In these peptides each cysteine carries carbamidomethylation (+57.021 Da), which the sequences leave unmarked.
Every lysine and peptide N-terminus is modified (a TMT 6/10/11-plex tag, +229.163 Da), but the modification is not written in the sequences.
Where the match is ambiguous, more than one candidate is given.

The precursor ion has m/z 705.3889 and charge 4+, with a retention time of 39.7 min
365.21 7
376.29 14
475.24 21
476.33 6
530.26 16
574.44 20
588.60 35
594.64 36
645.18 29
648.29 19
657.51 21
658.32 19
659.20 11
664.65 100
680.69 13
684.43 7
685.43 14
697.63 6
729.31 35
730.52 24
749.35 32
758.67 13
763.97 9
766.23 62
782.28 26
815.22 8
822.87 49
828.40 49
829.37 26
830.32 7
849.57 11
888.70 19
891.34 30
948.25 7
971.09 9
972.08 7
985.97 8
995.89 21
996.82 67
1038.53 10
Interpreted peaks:
376.29: y1+ +K
475.24: y2+ +V
574.44: y3+ +V
849.57: y5+ +FQ
766.23: y11++
822.87: y12++ +L
891.34: y13++ +H
594.64: y13+++
995.89: y15++ +PL
664.65: y15+++
697.63: y16+++ +V
763.97: y18+++ +QA
530.26: b3+ +NAD
729.31: b5+ +QA
365.21: b5++
828.40: b6+ +V
1038.53: b8+ +PL
588.60: b9++ +H
645.18: b10++ +L
680.69: b11++ +A
888.70: b14++ +CQQ
985.97: b16++ +GH
657.51: b16+++
749.35: b18+++ +FQ
782.28: b19+++ +V
684.43: y4-H2O+
685.43: y4-NH3+
476.33: y2+ M+1
829.37: b6+ M+1
Peptide candidates:
1. NADQAVPLHLACQQGHFQVVK (confidence 0.90)
Modified residues: only the fixed ones
Elemental formula: C119[13C]8H202N34[15N]2O34S
Theoretical neutral mass: 2817.5114 Da
Precursor mass error: +5.4 ppm
Intensity explained: 79%
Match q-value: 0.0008
Organism: Homo sapiens

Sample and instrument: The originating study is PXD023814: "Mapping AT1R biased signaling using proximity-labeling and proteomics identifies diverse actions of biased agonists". Sample from Homo sapiens. Conditions of this sample: material: cells (streptavidin-enriched proximity-labeled proteins); genotype: doxycycline-inducible AT1R-APEX overexpression; extract: biotin-streptavidin enrichment; method: TMT multiplexed labeling, Orbitrap. For digestion, trypsin was used. Precursors were fragmented using CID. MS2 resolution: low (0.5 m/z tolerance).